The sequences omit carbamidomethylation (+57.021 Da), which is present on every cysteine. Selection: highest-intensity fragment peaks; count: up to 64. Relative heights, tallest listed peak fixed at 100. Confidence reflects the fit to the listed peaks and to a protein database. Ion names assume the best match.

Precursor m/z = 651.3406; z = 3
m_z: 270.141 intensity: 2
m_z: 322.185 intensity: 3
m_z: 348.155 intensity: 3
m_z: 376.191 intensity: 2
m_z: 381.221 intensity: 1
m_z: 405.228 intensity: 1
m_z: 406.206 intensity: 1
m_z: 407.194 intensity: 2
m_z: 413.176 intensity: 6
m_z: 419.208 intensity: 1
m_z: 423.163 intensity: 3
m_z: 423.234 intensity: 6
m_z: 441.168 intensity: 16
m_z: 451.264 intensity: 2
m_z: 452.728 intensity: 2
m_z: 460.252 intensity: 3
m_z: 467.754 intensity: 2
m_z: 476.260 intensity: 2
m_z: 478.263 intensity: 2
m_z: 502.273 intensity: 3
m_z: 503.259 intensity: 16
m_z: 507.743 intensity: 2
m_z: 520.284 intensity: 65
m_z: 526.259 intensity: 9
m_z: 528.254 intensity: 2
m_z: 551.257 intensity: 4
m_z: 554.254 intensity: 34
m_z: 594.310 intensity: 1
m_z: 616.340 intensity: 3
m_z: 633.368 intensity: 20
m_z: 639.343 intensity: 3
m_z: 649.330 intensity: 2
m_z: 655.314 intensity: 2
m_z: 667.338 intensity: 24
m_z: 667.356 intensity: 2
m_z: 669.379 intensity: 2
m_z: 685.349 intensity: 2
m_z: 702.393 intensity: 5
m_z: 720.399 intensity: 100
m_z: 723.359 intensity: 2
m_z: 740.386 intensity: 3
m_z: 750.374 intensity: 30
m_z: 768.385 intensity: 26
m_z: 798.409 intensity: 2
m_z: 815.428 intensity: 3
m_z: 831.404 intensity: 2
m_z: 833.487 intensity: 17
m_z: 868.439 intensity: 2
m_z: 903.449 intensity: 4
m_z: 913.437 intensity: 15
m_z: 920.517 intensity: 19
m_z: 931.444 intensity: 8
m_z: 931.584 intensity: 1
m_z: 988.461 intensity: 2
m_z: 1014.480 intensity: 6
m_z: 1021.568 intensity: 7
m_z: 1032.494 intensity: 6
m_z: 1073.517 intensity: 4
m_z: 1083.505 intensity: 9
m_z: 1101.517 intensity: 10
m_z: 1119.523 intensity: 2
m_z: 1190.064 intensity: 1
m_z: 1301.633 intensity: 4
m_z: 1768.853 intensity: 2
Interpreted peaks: 322.185 y2+ +FR, 423.234 y3+ +T, 520.284 y4+ +P, 633.368 y5+ +L, 720.399 y6+ +S, 833.487 y7+ +I, 920.517 y8+ +S, 1021.568 y9+ +T, 441.168 b4+, 554.254 b5+ +L, 667.338 b6+ +I, 768.385 b7+ +T, 931.444 b8+ +Y, 1032.494 b9+ +T, 1119.523 b10+ +S, 406.206 y3-NH3+, 502.273 y4-H2O+, 503.259 y4-NH3+, 616.340 y5-NH3+, 702.393 y6-H2O+, 423.163 b4-H2O+, 649.330 b6-H2O+, 750.374 b7-H2O+, 913.437 b8-H2O+, 1014.480 b9-H2O+, 507.743 b9-H2O++, 1101.517 b10-H2O+, 551.257 b10-H2O++, 1301.633 b12-H2O+, 413.176 a4+, 526.259 a5+, 639.343 a6+, 740.386 a7+, 903.449 a8+, 451.264 internal-SHLI
Best hit: DTSHLITYTSISLPTFR [very high]
Modified residues: none | Formula: C88H138N22O28 | Precursor mass error: -2.6 ppm | Matched intensity: 88% | Bonds covered: 12 of 16 | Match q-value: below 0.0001 | From protein: Fibulin-1 (LOC116039765, A0A8D0AT71) | Protein positions: 578-594 | Precursor neutral mass: 1951.000 Da | Residues the ladder does not order: D1-H4, F16-R17

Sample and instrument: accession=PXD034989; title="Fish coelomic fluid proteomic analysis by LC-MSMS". Protease for the digest: trypsin. The instrument was timsTOF Pro.